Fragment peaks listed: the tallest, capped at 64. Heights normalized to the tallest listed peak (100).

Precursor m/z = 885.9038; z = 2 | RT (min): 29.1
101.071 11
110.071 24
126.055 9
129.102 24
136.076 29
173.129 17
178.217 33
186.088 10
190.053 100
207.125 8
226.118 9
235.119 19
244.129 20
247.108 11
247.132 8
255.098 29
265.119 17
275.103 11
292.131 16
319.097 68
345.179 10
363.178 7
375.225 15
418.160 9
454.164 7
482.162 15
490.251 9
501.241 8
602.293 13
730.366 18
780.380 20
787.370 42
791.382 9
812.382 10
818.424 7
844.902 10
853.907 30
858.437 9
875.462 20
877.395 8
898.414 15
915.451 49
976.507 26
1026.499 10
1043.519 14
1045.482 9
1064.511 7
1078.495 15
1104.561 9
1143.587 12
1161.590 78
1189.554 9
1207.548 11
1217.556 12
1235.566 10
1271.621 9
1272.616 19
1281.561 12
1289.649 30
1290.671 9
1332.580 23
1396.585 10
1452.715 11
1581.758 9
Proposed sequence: [Acetyl]-M[Oxidation]EYQGQTGRATDKVE (near certain)
Mods: acetylation on the N-terminus and oxidation on M1; Formula: C72H115N21O29S; Calculated monoisotopic mass: 1769.7890 Da; Mass error: +2.3 ppm; Backbone bonds with an ion: 11 of 14; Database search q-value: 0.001; Source protein: Dehydrin (LOC123452064, A0A287S8C1); Measured neutral mass: 1769.793 Da; Residues whose order the peaks leave open: G8-T11
Identified fragments: imm(Q) (101.071); imm(Y) (136.076); int. QG (186.088); b1+ (190.053); int. DK (244.129); y2+ (247.132); b2-CH4SO+ (255.098); int. YQ (292.131); b2+ (319.097); int. TDK (345.179); y3+ (375.225); b3-CH4SO+ (418.160); a3+ (454.164); b3+ (482.162); y4+ (490.251); y14++ (791.382); b14++ (812.382); precursor-CH4SO++ (853.907); y8-NH3+ (858.437); y8+ (875.462); precursor-NH3++ (877.395); y9+ (976.507); y10+ (1104.561); y11-H2O+ (1143.587); y11+ (1161.590); b11-CH4SO+ (1217.556); y12-NH3+ (1272.616); b11+ (1281.561); y12+ (1289.649); b12-CH4SO+ (1332.580); b12+ (1396.585); y13+ (1452.715); y14+ (1581.758)

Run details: Organisms in this study: Hordeum vulgare subsp. vulgare and Komagataella phaffii. The peptides were measured without protease digestion. Recorded with HCD fragmentation (instrument: Orbitrap Fusion Lumos).